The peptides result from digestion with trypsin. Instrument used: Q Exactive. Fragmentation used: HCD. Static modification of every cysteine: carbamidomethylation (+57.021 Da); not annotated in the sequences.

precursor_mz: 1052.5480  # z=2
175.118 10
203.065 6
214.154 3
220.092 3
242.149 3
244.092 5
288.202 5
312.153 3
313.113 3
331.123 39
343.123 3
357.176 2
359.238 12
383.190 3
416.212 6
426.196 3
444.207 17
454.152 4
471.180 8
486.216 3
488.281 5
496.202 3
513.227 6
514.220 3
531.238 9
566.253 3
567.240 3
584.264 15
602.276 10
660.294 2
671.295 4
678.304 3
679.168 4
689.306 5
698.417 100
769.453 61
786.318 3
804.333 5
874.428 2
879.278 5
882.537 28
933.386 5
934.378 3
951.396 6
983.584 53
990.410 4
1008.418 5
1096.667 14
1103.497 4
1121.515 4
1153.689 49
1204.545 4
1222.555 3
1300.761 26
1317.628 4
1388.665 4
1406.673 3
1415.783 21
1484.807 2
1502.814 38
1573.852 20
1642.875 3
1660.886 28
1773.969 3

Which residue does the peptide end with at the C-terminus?
Arginine [R].

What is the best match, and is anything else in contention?
1. SDQLSASDFGLTLAPLEALR, near certain

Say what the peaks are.
175.12 [y1], 203.07 [b2], 214.15 [int(QL-CO)], 242.15 [int(QL)], 244.09 [int(DQ)], 288.20 [y2], 313.11 [b3-H2O], 331.12 [b3], 357.18 [int(DQL)], 359.24 [y3], 416.21 [a4], 426.20 [b4-H2O], 444.21 [b4], 488.28 [y4], 513.23 [b5-H2O], 531.24 [b5], 584.26 [b6-H2O], 602.28 [b6], 671.30 [b7-H2O], 689.31 [b7], 698.42 [y6], 769.45 [y7], 786.32 [b8-H2O], 804.33 [b8], 882.54 [y8], 933.39 [b9-H2O], 934.38 [b9-NH3], 951.40 [b9], 983.58 [y9], 990.41 [b10-H2O], 1008.42 [b10], 1096.67 [y10], 1103.50 [b11-H2O], 1121.52 [b11], 1153.69 [y11], 1204.55 [b12-H2O], 1222.56 [b12], 1300.76 [y12], 1317.63 [b13-H2O], 1388.67 [b14-H2O], 1406.67 [b14], 1415.78 [y13], 1484.81 [y14-H2O], 1502.81 [y14], 1573.85 [y15], 1642.88 [y16-H2O], 1660.89 [y16], 1773.97 [y17]